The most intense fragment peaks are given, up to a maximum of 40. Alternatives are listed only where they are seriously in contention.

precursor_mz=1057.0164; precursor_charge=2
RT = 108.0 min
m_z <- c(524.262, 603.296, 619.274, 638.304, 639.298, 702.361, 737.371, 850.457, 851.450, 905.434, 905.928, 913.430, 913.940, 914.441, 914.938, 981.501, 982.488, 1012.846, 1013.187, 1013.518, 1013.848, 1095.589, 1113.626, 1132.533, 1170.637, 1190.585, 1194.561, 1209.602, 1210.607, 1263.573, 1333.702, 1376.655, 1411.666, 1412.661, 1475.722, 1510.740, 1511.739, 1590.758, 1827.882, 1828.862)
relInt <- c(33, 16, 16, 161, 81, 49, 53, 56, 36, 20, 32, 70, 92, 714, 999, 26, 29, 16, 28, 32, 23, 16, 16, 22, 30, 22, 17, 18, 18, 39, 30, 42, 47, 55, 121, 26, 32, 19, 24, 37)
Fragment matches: 524.26 -> y3 | 603.30 -> b5 | 619.27 -> internal-PGYVSD | 638.30 -> y4 | 702.36 -> b6 | 737.37 -> y5 | 850.46 -> y6 | 905.43 -> y15-18^2+ | 905.93 -> y15-17^2+ | 914.44 -> y15^2+ | 914.94 -> y15^2+ isotope | 981.50 -> y7 | 1132.53 -> b10 | 1209.60 -> y9 | 1210.61 -> y9 isotope | 1263.57 -> b11 | 1376.66 -> b12 | 1411.67 -> y11 | 1412.66 -> y11 isotope | 1475.72 -> b13 | 1510.74 -> y12 | 1511.74 -> y12 isotope | 1827.88 -> y15
Top hit: VWPGYVSDDLMLVNWYR
Estimated probability: 0.99
Modifications: none
Calculated monoisotopic mass: 2112.0139 Da
Precursor mass error: +2.1 ppm
Share of listed intensity explained: 82%
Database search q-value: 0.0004
Neutral mass: 2112.018 Da

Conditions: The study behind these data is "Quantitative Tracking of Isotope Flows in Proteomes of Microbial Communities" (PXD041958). Chemoautotrophic acid mine drainage biofilms grown in laboratory bioreactors with (15NH4)2SO4 as nitrogen source; whole-cell protein extract digested and analysed by LC-MS/MS on an LTQ Orbitrap Velos with Orbitrap MS2. Sample conditions: organism: acid mine drainage microbial community; material: biofilm; time: time point 0; setting: laboratory bioreactor, 40 °C, aerobic. Proteins were cut into peptides with trypsin. Peptides were fragmented with CID and the spectra were recorded on LTQ Orbitrap Velos.